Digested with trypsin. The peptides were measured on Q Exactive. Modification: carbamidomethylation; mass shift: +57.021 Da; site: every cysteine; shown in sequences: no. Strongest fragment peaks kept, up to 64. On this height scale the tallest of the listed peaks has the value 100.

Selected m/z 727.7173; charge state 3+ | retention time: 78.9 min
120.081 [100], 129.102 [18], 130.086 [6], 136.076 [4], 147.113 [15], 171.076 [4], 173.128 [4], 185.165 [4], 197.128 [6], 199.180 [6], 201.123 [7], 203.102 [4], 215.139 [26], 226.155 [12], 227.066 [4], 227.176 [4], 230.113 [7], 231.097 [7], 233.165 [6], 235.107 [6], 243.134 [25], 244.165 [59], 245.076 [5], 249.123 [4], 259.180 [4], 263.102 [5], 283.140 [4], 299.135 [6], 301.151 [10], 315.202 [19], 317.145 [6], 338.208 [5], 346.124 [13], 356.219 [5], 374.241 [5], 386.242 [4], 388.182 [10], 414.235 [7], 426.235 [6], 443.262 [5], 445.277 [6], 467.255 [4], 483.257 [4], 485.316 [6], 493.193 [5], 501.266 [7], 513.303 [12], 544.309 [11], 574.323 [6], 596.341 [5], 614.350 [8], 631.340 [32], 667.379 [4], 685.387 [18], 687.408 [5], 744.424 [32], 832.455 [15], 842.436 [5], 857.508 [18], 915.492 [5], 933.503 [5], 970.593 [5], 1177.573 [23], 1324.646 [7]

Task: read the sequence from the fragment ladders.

Precursor m/z 727.7173 at 3+ works out to 2180.130 Da neutral mass.

y ladder, starting at 19.018 for water plus a proton, read from the C-terminus:
y1 147.113: +128.095 = K
y2 244.165: +97.052 = P
y3 315.202: +71.037 = A
y4 443.262: +128.060 = Q
y5 544.309: +101.047 = T
y6 631.340: +87.031 = S
y7 744.424: +113.084 = L/I
y8 857.508: +113.084 = L/I
The last y ion falls 1323.63 short of MH+, which corresponds to an unread stretch

b series read N-terminus first; origin at a proton (1.007):
b? 301.151: +300.144 = an unread stretch
b? 414.235: +113.084 = L/I
b? 513.303: +99.068 = V
b? 614.350: +101.047 = T
b? 685.387: +71.037 = A
b? 832.455: +147.068 = F
b? 933.503: +101.048 = T
b? 1177.573: +244.070 = a gap that fits D + E, or M(+15.99) + P (order open)
b? 1324.646: +147.073 = F

What the steps support is {300.144}LVTAFT{244.070}FLLSTQAPK; they leave the rest open. Each L may be isoleucine.

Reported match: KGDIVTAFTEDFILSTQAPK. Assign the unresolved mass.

KGD weighs 300.143, for the gap of 300.144.
ED weighs 244.070, for the gap of 244.070.
The whole peptide comes to 2180.136 Da, against 2180.130 measured.

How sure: 99%
Peaks accounted for: 120.081 = F immonium; 129.102 = y1-H2O; 130.086 = y1-NH3; 147.113 = y1; 173.128 = int VT-CO; 199.180 = int IL-CO; 201.123 = int VT; 203.102 = int TE-CO; 226.155 = y2-H2O; 227.066 = int ED-H2O; 227.176 = int IL; 230.113 = int TQ; 231.097 = int TE; 235.107 = int DF-CO; 244.165 = y2; 245.076 = int ED; 249.123 = int FT; 263.102 = int DF; 283.140 = b3-H2O; 299.135 = int STQ-H2O; 301.151 = b3; 315.202 = y3; 317.145 = int STQ; 346.124 = int TED; 374.241 = int FIL; 386.242 = a4; 388.182 = int STQA; 414.235 = b4; 426.235 = y4-NH3; 443.262 = y4; 467.255 = b9++; 493.193 = int FTED; 513.303 = b5; 544.309 = y5; 596.341 = b6-H2O; 614.350 = b6; 631.340 = y6; 667.379 = b7-H2O; 685.387 = b7; 744.424 = y7; 832.455 = b8; 857.508 = y8; 915.492 = b9-H2O; 933.503 = b9; 1177.573 = b11; 1324.646 = b12